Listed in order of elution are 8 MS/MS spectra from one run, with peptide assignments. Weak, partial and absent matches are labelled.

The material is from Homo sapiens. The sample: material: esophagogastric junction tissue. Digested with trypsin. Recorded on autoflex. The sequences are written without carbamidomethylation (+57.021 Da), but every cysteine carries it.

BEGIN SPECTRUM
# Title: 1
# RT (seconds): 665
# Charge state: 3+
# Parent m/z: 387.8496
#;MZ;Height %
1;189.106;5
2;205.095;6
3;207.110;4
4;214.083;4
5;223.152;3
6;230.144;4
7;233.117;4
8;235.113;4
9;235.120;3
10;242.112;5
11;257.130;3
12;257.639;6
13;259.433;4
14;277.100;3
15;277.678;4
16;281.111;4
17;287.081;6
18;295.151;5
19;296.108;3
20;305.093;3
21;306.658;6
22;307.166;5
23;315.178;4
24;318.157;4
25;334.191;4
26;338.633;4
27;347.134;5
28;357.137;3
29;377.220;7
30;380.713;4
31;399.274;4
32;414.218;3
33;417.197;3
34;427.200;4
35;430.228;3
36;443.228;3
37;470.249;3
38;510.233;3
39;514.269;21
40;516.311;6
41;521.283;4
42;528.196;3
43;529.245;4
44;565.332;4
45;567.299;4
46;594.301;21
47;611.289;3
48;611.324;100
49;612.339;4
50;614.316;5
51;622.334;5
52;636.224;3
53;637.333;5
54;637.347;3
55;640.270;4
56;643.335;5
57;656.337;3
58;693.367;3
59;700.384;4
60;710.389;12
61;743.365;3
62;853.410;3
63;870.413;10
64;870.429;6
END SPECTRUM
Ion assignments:
  205.095 b(2)+
  235.120 internal-PH
  257.639 y(4)++
  347.134 internal-SCV
  377.220 y(3)+
  427.200 y(7)-NH3++
  514.269 y(4)+
  594.301 y(5)-NH3+
  611.324 y(5)+
  693.367 y(6)-NH3+
  710.389 y(6)+
  853.410 y(7)-NH3+
  870.429 y(7)+
Interpretation: FGSCVPHTTR
Estimated confidence: confident
Also possible: nothing close
Formula: C49H76N16O15S
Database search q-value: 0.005

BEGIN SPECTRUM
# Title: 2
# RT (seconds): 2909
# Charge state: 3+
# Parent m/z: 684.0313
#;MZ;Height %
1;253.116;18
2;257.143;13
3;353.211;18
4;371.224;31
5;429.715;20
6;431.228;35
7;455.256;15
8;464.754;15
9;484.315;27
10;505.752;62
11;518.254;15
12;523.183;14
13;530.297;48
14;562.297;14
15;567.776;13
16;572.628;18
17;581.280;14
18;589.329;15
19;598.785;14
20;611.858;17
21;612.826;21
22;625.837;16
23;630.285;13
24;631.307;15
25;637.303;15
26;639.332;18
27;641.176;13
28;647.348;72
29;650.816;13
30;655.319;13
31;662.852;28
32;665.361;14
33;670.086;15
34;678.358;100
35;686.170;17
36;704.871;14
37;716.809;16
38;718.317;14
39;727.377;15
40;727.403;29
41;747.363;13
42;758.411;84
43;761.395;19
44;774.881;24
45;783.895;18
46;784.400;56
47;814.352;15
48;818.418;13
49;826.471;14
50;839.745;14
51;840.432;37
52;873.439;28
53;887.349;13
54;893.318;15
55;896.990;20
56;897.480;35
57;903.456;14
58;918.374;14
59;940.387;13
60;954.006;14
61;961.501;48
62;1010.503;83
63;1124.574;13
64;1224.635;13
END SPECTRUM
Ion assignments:
  257.143 y(5)-NH3++
  353.211 b(3)-H2O+
  371.224 b(3)+
  431.228 y(4)+
  455.256 b(8)-H2O++
  484.315 b(4)+
  505.752 y(9)++
  530.297 y(5)+
  562.297 y(10)++
  589.329 b(10)++
  612.826 y(11)++
  678.358 precursor-NH3+++
  727.403 b(6)+
  758.411 y(7)+
  774.881 y(14)-H2O++
  783.895 y(14)++
  826.471 b(7)+
  840.432 y(15)++
  873.439 y(8)+
  896.990 y(16)++
  961.501 y(17)++
  1010.503 y(9)+
  1224.635 y(11)+
Interpretation: KEIIQDVTLHDLDVANAR
Estimated confidence: confident
Also possible: nothing close
Formula: C88H148N26O30
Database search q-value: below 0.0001
Protein's organism: Homo sapiens

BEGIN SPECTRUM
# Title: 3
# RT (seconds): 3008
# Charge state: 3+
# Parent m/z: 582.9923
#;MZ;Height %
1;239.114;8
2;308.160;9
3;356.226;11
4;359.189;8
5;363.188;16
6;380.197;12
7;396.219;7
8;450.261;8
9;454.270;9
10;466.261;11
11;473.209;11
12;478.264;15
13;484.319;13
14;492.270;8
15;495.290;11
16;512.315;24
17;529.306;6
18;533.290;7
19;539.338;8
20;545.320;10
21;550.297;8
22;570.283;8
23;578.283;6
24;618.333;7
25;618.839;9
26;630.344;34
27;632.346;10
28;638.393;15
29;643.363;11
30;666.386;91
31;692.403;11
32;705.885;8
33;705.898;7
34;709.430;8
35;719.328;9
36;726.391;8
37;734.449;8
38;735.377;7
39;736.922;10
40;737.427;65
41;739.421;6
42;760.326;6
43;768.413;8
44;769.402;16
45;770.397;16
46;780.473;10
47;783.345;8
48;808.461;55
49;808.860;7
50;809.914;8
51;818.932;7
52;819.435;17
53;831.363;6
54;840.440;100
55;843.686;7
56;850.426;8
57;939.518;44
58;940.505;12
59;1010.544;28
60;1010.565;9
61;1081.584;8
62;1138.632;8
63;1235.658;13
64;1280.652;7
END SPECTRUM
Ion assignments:
  308.160 internal-D(-h2o)LP
  363.188 y(3)+
  396.219 b(9)-NH3++
  454.270 b(10)++
  484.319 a(5)+
  495.290 b(5)-NH3+
  512.315 b(5)+
  533.290 y(5)+
  618.333 y(13)++
  618.839 y(13)++ iso1
  630.344 y(6)+
  638.393 a(7)+
  643.363 b(14)++
  666.386 b(7)+
  709.430 a(8)+
  726.391 y(7)-NH3+
  737.427 b(8)+
  780.473 a(9)+
  808.461 b(9)+
  840.440 y(8)+
  939.518 y(9)+
  1010.544 y(10)+
  1081.584 y(11)+
  1235.658 y(13)+
Interpretation: KGVNLPGAAVD(-h2o)LPAVSEK
Estimated confidence: probable
Also possible: nothing close
Formula: C78H131N21O24
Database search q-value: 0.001
Protein's organism: Homo sapiens

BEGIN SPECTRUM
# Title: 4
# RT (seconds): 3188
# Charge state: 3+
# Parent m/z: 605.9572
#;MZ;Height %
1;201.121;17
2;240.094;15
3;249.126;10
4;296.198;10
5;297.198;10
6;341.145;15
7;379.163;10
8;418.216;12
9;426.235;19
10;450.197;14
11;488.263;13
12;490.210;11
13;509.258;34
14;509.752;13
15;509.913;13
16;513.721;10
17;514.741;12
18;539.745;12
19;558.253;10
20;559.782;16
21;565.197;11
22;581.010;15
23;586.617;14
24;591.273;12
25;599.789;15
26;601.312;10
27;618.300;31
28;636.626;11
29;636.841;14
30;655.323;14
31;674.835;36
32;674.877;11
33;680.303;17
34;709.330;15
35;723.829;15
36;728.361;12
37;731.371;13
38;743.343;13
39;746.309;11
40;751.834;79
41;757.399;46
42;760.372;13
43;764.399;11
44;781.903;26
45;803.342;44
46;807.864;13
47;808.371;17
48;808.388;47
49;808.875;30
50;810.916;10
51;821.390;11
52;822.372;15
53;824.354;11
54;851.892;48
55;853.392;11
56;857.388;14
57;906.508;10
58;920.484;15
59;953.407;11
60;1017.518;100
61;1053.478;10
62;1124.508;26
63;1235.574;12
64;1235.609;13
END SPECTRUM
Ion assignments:
  201.121 b(2)+
  296.198 b(3)-H2O+
  746.309 y(5)+
  751.834 y(13)++
  803.342 y(6)+
  808.388 y(14)++
  851.892 y(15)++
  1053.478 y(8)+
  1124.508 y(9)+
Interpretation: LSLGSYAALHGEFYCK
Estimated confidence: probable
Also possible: nothing close
Formula: C83H122N20O24S
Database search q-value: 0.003
Protein's organism: Homo sapiens

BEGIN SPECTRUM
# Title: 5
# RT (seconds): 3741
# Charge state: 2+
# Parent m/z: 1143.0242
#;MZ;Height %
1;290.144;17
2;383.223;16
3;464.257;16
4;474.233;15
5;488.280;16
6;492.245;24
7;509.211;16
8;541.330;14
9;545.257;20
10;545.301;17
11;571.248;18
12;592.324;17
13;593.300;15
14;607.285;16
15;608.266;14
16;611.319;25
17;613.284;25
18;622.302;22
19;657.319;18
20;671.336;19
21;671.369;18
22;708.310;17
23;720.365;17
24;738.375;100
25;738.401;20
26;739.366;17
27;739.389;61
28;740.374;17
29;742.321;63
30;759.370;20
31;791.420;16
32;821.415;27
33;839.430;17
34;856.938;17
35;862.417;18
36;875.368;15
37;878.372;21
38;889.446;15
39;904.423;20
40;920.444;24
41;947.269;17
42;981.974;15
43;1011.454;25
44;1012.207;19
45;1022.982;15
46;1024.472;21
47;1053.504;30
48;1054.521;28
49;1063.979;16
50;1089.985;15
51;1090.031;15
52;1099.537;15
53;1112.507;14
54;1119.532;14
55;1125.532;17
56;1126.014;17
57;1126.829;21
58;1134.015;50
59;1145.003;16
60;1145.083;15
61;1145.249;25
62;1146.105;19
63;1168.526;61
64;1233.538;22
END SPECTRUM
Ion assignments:
  474.233 b(4)-H2O+
  492.245 b(4)+
  613.284 y(5)+
  720.365 b(6)-H2O+
  738.375 b(6)+
  742.321 y(6)+
  821.415 b(7)-H2O+
  839.430 b(7)+
  1053.504 y(9)+
  1134.015 precursor-H2O++
  1168.526 y(10)+
Interpretation: IQSYFVTDYDPTIEDSYTK
Estimated confidence: unlikely
Also possible: LQSYFVTDYDPTIEDSYTK, unlikely

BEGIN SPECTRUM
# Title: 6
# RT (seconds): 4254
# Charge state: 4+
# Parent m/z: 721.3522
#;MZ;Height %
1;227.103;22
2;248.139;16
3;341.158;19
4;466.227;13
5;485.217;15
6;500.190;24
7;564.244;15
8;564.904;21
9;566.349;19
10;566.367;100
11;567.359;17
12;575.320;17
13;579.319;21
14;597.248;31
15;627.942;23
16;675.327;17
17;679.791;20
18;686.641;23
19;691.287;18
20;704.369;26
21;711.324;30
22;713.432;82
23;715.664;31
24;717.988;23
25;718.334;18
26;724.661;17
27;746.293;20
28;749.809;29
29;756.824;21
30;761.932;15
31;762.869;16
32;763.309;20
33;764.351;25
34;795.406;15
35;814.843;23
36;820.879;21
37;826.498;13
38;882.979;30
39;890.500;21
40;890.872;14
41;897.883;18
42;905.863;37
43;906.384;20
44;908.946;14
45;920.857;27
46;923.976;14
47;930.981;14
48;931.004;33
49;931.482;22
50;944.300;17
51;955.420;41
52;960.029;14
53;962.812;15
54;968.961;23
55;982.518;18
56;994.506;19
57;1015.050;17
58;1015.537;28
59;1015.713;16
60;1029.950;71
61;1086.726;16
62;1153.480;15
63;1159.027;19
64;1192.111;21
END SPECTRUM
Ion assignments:
  500.190 b(4)+
  566.367 y(5)+
  597.248 b(5)+
  713.432 y(6)+
  756.824 b(13)++
  931.004 y(17)++
  955.420 b(18)++
  1015.050 y(19)++
  1159.027 b(21)++
  1192.111 y(22)++
Interpretation: THTCPPCPAPELLGGPSVFLFPPKPK + a calcium ion in place of two protons (+37.947 Da) (site open)
Estimated confidence: possible
Also possible: nothing close

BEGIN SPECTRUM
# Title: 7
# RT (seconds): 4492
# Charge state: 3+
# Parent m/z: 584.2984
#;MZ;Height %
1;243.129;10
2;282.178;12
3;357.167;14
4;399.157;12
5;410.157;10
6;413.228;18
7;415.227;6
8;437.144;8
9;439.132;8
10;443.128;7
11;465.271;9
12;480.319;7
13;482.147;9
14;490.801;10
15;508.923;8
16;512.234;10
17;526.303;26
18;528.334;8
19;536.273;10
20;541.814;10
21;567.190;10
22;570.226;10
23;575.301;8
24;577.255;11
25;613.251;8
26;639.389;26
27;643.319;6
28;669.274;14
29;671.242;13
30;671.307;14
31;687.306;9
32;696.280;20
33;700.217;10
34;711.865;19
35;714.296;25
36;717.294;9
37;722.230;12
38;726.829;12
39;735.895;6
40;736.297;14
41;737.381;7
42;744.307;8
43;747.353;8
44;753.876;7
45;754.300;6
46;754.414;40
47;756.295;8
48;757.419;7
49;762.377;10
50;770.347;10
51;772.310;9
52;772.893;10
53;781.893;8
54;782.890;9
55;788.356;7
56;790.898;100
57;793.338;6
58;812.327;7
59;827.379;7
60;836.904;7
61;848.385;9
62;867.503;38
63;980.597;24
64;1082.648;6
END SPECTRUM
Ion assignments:
  413.228 y(3)+
  490.801 y(8)++
  526.303 y(4)+
  639.389 y(5)+
  711.865 y(12)++
  737.381 y(6)-NH3+
  753.876 y(13)-NH3++
  754.414 y(6)+
  762.377 y(13)++
  781.893 y(14)-H2O++
  790.898 y(14)++
  867.503 y(7)+
  980.597 y(8)+
Interpretation: GLGTDEDT(-h2o)IIDIITHR
Estimated confidence: unlikely
Also possible: GLGTD(-h2o)EDTIIDIITHR, unlikely; GLGTDED(-h2o)TIIDIITHR, unlikely; GLGTDE(-h2o)DTIIDIITHR, unlikely
Protein's organism: Homo sapiens

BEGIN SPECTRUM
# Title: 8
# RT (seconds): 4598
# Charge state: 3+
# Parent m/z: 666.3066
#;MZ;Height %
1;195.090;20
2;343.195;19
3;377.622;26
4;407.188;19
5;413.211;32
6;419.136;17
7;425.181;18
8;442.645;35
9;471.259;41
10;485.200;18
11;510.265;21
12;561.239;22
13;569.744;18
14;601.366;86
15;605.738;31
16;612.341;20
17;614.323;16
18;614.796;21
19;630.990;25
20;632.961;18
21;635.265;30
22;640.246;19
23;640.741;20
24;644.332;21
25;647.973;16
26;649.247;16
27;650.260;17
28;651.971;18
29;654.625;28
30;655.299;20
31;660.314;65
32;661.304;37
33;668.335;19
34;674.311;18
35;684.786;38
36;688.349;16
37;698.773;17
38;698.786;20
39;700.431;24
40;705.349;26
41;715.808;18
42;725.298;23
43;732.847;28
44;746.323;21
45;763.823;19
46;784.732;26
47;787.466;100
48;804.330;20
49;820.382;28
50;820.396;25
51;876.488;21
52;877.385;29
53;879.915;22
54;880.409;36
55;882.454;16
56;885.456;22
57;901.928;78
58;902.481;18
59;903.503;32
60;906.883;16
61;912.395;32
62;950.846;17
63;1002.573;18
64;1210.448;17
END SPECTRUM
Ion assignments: none made
Interpretation: not identified